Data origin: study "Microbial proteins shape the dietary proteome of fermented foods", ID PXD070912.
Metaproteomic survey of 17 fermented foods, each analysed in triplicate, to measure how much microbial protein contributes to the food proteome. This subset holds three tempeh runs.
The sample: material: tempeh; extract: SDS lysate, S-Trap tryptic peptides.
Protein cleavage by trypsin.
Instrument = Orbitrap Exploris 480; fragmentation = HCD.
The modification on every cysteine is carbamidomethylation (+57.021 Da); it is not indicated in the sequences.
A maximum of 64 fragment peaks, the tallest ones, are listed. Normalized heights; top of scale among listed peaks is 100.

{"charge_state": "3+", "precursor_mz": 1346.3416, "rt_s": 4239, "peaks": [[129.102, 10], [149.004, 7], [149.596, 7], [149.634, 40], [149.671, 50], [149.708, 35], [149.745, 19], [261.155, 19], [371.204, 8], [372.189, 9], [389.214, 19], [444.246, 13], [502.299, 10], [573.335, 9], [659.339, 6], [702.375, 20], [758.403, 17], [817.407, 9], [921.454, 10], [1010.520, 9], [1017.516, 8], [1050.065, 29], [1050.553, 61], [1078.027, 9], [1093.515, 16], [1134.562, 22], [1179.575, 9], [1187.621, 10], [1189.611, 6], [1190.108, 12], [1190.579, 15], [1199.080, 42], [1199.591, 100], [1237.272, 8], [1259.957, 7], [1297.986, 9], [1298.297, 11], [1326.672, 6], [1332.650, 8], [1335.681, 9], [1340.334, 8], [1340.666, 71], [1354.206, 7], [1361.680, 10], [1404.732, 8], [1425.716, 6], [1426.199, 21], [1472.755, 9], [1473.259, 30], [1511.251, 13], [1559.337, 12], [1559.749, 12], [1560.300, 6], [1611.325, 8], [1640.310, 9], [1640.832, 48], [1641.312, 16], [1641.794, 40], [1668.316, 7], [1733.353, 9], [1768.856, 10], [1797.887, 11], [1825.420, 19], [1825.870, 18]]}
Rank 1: SKLDSQVYGDHTSQITKEHLEPNLEGLTVDEAIQNK
Est. probability: 0.99
Mods: none | Monoisotopic mass: 4036.0025 Da | Matched intensity: 56% | Bonds covered: 18 of 35 | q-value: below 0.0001 | Precursor neutral mass: 4036.003 Da | Order taken from the database: S1-D4, S5-Q6, G9-D10, H11-I15, T16-E18, P22-E25, G26-L27, T28-V29, N35-K36
Peaks accounted for:
- y1-H2O, 129.102
- y2, 261.155
- y3-H2O, 371.204
- y3-NH3, 372.189
- y3, 389.214
- b4, 444.246
- y4, 502.299
- y5, 573.335
- b6, 659.339
- y6, 702.375
- b7, 758.403
- y7, 817.407
- b8, 921.454
- y18++, 1010.520
- y9, 1017.516
- b19++, 1078.027
- b10, 1093.515
- b20++, 1134.562
- y11, 1187.621
- y21++, 1189.611
- y21++ isotope, 1190.108
- b21-NH3++, 1190.579
- b21++, 1199.080
- b21++ isotope, 1199.591
- p-H2O+++, 1340.334
- p-NH3+++, 1340.666
- b25++, 1425.716
- y26++, 1472.755
- y26++ isotope, 1473.259
- y29++, 1640.310
- y15, 1640.832
- b15-H2O, 1641.794
- b30++, 1668.316